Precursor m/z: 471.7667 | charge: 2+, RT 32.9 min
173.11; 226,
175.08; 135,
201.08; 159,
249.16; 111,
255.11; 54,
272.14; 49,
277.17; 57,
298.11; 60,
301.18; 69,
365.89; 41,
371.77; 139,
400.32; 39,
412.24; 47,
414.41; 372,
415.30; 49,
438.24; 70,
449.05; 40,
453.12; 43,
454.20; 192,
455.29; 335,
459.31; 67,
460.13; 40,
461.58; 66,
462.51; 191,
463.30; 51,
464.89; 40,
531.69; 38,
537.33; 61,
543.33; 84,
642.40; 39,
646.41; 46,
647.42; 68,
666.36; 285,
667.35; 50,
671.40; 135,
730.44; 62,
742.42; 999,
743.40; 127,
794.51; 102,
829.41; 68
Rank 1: SIAQELGPK
Conf.: 0.98
Competing matches: none
Monoisotopic mass: 941.5182 Da | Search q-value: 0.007 | Measured neutral mass: 941.519 Da | Stretches of unproven order: S1-I2, G7-K9
Peak assignments: 173.11 -> a2, 201.08 -> b2, 255.11 -> b3-NH3, 272.14 -> b3, 301.18 -> y3, 371.77 -> y7 2+, 400.32 -> b4, 414.41 -> y4, 415.30 -> y4 M+1, 543.33 -> y5, 642.40 -> b6, 671.40 -> y6, 742.42 -> y7, 743.40 -> y7 M+1

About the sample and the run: Digestion: trypsin. Acquired on LTQ Orbitrap Velos with CID. Fragment masses are of low resolution, good to about 0.5 m/z.